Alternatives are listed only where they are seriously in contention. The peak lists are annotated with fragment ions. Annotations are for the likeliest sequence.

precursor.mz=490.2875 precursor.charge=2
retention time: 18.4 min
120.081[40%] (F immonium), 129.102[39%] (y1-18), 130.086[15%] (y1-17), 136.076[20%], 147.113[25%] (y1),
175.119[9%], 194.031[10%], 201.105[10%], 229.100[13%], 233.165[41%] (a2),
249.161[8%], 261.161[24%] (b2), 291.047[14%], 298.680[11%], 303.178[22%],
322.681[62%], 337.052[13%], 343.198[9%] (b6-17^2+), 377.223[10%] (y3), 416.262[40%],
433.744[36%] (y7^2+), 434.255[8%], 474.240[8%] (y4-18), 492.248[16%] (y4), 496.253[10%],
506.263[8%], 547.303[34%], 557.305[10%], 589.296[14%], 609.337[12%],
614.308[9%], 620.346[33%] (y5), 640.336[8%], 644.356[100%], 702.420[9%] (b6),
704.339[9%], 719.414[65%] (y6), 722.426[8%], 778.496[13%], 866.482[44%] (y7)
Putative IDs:
1. IFVKDVMK (0.99)
Modifications: none
Calculated monoisotopic mass: 978.5572 Da
Explained intensity: 46%
Backbone bonds with an ion: 7 of 7
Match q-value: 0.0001
Protein: CBS domain-containing protein (MMP0278, Q6M0J2)
Species: Methanococcus maripaludis
Stretches of unproven order: none

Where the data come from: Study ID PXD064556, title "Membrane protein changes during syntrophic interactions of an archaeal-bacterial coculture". Species in the dataset: Nitratidesulfovibrio vulgaris str. Hildenborough and Methanococcus maripaludis S2. Experimental condition: treatment: monoculture; material: whole cells; medium: CCMA medium, anaerobic, 37 °C; time: stationary phase. Digest: trypsin. MS2 spectra: HCD, acquired on Orbitrap Exploris 480.